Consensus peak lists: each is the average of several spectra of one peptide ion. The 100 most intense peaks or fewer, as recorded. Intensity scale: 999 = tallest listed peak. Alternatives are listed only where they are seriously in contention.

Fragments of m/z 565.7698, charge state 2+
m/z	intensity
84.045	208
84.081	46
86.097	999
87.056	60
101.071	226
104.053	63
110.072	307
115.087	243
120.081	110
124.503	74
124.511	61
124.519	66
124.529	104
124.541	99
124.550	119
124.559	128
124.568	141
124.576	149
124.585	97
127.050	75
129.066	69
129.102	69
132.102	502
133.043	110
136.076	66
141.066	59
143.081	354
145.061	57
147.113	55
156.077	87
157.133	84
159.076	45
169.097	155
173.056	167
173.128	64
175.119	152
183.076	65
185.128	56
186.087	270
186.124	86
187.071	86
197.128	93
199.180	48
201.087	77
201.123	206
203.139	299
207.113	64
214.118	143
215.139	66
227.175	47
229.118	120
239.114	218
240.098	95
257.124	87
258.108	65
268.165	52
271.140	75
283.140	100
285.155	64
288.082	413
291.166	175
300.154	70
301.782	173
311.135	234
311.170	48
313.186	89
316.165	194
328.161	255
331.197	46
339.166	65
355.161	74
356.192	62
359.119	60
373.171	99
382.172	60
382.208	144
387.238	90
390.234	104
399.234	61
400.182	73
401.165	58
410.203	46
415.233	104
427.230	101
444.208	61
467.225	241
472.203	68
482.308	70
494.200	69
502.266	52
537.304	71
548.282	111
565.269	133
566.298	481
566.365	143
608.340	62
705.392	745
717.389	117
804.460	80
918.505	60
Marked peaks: 132.102 = y1 | 203.139 = y2 | 331.197 = y3 | 173.056 = b2 | 288.082 = b3 | 401.165 = b4 | 472.203 = b5 | 185.128 = y2-H2O | 313.186 = y3-H2O | 145.061 = a2 | 373.171 = a4 | 444.208 = a5 | 271.140 = internal-AQA | 300.154 = internal-DLA | 328.161 = internal-QAQ | 400.182 = internal-AEQA | 84.045 = imm E-H2O | 86.097 = imm L/I | 101.071 = imm Q
Peptide: GDDLAEQAQAL
Match confidence: secure
Elemental formula: C46H75N13O20
Monoisotopic mass: 1129.5251 Da
Bond coverage: 7 of 10

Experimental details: The biological source of the sample is Escherichia coli. MS/MS fragmentation: HCD.